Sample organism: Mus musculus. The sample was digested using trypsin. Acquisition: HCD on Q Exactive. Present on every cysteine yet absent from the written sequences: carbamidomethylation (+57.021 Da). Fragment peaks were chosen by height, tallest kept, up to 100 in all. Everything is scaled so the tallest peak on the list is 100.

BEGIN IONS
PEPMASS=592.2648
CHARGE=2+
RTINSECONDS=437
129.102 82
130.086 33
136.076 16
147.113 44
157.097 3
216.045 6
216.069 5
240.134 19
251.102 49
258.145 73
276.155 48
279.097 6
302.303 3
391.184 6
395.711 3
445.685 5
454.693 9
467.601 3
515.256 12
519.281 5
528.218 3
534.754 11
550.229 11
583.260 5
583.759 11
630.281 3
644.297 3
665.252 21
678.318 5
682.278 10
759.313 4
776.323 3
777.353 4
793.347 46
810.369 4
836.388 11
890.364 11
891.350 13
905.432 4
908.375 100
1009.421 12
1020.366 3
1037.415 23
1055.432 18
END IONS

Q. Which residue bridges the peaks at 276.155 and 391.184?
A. A gap of 115.029 fits aspartate (D), residue mass 115.027.

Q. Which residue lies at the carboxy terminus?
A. Lysine, i.e. K.

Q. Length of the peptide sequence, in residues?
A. It contains 9 residues.

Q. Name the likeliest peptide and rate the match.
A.
- DYDRDKDEK (0.99)

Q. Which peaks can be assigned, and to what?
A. 129.102: y1-H2O+, 130.086: y1-NH3+, 136.076: Imm-Y, 147.113: y1+, 251.102: a2+, 258.145: y2-H2O+, 276.155: y2+, 279.097: b2+, 391.184: y3+, 395.711: y6++, 445.685: b7-H2O++, 454.693: b7++, 515.256: internal DRDK, 519.281: y4+, 534.754: y8++, 550.229: b4+, 583.260: parent-H2O++, 583.759: parent-NH3++, 665.252: b5+, 776.323: b6-NH3+, 793.347: b6+, 890.364: b7-H2O+, 891.350: b7-NH3+, 905.432: y7+, 908.375: b7+, 1009.421: a8+, 1037.415: b8+

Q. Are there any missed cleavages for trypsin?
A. Uncut after R4 and K6; total 2.